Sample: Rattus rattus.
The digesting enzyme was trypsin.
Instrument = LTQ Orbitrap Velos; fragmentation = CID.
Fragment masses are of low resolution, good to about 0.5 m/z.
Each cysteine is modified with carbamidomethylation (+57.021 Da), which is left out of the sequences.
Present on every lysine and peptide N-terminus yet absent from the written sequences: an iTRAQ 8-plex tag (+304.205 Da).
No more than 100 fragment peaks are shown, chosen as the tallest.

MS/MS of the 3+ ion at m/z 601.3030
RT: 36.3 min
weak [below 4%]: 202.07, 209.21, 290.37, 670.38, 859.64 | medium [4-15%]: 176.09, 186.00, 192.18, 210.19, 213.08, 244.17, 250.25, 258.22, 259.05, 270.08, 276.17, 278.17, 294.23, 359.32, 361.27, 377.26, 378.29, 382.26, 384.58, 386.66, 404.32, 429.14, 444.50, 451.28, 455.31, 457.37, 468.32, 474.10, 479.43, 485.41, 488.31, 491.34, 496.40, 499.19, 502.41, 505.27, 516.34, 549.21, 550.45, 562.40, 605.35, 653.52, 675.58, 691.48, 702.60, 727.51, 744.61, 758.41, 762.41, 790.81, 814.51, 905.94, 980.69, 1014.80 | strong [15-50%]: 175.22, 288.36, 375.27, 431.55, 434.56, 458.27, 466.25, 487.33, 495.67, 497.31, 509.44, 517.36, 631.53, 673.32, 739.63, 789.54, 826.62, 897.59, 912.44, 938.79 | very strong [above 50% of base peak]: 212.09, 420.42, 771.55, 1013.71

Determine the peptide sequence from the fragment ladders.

The 3+ precursor ion, m/z 601.3030, has neutral mass 1800.887 Da.

y fragments, read from the C-terminus, starting with one water and one proton (19.018):
y1 175.22: +156.20 = R
y2 288.36: +113.14 = L/I
y3 359.32: +70.96 = A
y4 487.33: +128.01 = Q
y? 673.32: +185.99 = a gap that may be W, or A + D, or E + G, or S + V (this step gives no order)
y? 744.61: +71.29 = A
y? 859.64: +115.03 = D
y? 1013.71: +154.07 = a gap that may be G + P (this step gives no order)
The whole peptide (MH+) lies 788.18 above the last y ion, matching an unread stretch

b series | from N-terminus | start H+ (1.007):
b1 420.42: +419.41 = D with the terminal +304.21
b2 517.36: +96.94 = P
b3 631.53: +114.17 = N
b4 702.60: +71.07 = A
b5 789.54: +86.94 = S

Sequence with mass gaps: DPNAS[154.07 Da]DA[185.99 Da]QALR. I and L are not distinguished.

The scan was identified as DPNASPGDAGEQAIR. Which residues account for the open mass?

PG accounts for the 154.07 gap (calc. 154.074).
GE accounts for the 185.99 gap (calc. 186.064).
The peptide's calculated mass is 1800.891 Da.

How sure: confident
Ion assignments: 175.22 y1, 288.36 y2, 359.32 y3, 420.42 b1, 487.33 y4, 488.31 y4 iso1, 517.36 b2, 631.53 b3, 673.32 y6, 702.60 b4, 727.51 y7-17, 744.61 y7, 771.55 b5-18, 789.54 b5, 814.51 b14^2+, 859.64 y8, 1013.71 y10, 1014.80 y10 iso1